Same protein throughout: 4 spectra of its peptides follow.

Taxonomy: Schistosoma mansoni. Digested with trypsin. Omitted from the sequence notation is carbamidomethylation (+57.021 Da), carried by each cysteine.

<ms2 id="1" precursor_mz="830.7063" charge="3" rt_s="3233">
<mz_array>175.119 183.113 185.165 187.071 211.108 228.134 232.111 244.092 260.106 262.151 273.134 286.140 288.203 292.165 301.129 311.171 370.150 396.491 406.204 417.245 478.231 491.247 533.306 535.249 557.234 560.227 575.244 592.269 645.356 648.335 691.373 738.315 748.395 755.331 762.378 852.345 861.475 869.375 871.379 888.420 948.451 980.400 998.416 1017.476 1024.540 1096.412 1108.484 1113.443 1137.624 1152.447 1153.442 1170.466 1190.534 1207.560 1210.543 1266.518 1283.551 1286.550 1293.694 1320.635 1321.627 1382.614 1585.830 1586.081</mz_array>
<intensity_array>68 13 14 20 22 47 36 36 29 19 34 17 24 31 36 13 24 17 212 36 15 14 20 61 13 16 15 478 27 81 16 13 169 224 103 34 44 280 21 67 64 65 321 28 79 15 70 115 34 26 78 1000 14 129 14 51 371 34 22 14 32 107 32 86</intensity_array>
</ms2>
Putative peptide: YKADGINWCVIGDENYGEGSSR (confidence 99%)
Ion assignments:
175.119  y1
187.071  internal AD
228.134  internal IN
232.111  internal CV-CO
244.092  internal EN
260.106  internal CV
262.151  y2
273.134  internal NW-CO
286.140  internal DGI
292.165  b2
301.129  internal NW
406.204  y4
478.231  b4
535.249  b5
560.227  internal NWCV
575.244  y6-NH3
592.269  y6
648.335  b6
755.331  y7
762.378  b7
852.345  y8-NH3
869.375  y8
948.451  b8
980.400  y9-H2O
998.416  y9
1096.412  y10-NH3
1108.484  b9
1113.443  y10
1152.447  y11-H2O
1153.442  y11-NH3
1170.466  y11
1190.534  b10-NH3
1207.560  b10
1266.518  y12-NH3
1283.551  y12
1320.635  b11
1382.614  y13

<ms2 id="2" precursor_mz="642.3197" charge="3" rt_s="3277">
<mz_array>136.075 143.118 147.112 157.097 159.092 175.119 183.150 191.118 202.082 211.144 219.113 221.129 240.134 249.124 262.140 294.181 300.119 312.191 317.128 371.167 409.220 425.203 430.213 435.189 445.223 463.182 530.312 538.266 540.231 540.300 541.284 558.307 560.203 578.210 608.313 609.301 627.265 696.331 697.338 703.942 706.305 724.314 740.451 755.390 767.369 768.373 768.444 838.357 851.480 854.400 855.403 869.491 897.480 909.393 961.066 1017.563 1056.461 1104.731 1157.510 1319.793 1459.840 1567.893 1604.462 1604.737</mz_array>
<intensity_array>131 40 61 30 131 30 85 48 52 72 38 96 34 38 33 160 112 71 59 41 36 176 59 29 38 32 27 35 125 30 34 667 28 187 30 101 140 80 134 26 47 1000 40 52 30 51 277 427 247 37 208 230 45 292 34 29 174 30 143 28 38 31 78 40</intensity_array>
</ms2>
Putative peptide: KQGMLPLTFANPSDYDK (confidence 99%)
Ion assignments:
136.075  imm. Y
147.112  y1
183.150  internal LP-CO
191.118  internal FA-CO
211.144  internal LP
219.113  internal FA
221.129  internal TF-CO
240.134  b2-NH3
249.124  internal TF
262.140  y2
294.181  internal PLT-H2O
300.119  internal PSD
312.191  internal PLT
317.128  internal QGM
425.203  y3
430.213  internal QGML
445.223  b4
463.182  internal PSDY
530.312  a5
540.231  y4
540.300  b5-H2O
541.284  b5-NH3
558.307  b5
578.210  internal PSDYD
627.265  y5
706.305  y6-H2O
724.314  y6
740.451  a7
768.444  b7
838.357  y7
851.480  b8-H2O
869.491  b8
909.393  y8
1056.461  y9
1157.510  y10

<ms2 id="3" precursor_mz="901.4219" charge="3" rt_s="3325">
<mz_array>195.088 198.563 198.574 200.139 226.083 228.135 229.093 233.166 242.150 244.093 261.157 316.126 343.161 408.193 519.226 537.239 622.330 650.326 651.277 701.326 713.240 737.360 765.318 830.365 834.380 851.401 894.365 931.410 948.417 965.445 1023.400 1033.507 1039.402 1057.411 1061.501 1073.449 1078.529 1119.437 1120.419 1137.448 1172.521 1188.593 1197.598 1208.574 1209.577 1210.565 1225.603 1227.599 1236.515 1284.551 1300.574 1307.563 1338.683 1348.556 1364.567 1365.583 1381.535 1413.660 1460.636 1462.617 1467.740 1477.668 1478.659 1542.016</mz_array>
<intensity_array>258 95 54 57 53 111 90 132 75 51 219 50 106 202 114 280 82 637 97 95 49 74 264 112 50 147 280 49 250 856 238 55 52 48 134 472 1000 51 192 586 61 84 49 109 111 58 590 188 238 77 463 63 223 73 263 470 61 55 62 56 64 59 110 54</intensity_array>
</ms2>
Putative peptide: GHLDNISNNLFIGAVNEENNEM[Oxidation]NK (confidence 99%)
Ion assignments:
195.088  b2
200.139  internal NI-CO
226.083  internal NE-H2O
228.135  internal NI
229.093  internal NN
242.150  internal IGA
244.093  internal NE
261.157  y2
316.126  internal SNN
343.161  internal LDN
408.193  y3
519.226  b5-H2O
537.239  b5
622.330  a6
650.326  b6
651.277  y5
701.326  y6-CH4SO
737.360  b7
765.318  y6
830.365  y7-CH4SO
834.380  b8-NH3
851.401  b8
894.365  y7
948.417  b9-NH3
965.445  b9
1023.400  y8
1061.501  b10-NH3
1073.449  y9-CH4SO
1078.529  b10
1119.437  y9-H2O
1120.419  y9-NH3
1137.448  y9
1172.521  y10-CH4SO
1197.598  a11
1208.574  b11-NH3
1209.577  b11-NH3 13C
1225.603  b11
1236.515  y10
1300.574  y12-CH4SO
1307.563  y11
1338.683  b12
1364.567  y12
1413.660  y13-CH4SO
1460.636  y13-NH3
1477.668  y13

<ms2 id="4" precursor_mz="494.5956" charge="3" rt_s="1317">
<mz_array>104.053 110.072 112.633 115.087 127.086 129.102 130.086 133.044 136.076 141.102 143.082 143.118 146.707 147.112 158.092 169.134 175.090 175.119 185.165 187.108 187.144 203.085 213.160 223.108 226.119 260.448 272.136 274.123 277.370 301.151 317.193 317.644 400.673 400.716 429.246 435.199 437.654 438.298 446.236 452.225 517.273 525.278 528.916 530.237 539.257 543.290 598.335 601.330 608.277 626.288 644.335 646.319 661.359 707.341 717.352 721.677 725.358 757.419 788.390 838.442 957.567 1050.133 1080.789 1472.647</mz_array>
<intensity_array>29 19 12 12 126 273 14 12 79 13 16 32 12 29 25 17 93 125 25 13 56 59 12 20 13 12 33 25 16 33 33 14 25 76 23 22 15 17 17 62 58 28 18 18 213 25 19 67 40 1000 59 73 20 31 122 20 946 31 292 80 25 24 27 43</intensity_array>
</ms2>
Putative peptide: KGDKNTIVSSYNR (confidence 99%)
Ion assignments:
136.076  imm. Y
158.092  y1-NH3
175.119  y1
185.165  internal IV-CO
187.108  internal VS
213.160  internal IV
272.136  y2-NH3
301.151  b3
429.246  b4
435.199  y3-NH3
452.225  y3
525.278  b5-H2O
539.257  y4
543.290  b5
608.277  y5-H2O
626.288  y5
644.335  b6
707.341  y6-H2O
725.358  y6
757.419  b7
838.442  y7

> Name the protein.
Aconitate hydratase, mitochondrial (A0A3Q0KGR3).

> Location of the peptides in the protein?
KGDKNTIVSSYNR (456-468), GHLDNISNNLFIGAVNEENNEMNK (602-625), YKADGINWCVIGDENYGEGSSR (644-665), KQGMLPLTFANPSDYDK (695-711).

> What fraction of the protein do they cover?
The peptides include 76 of the 777 residues of the protein (10%).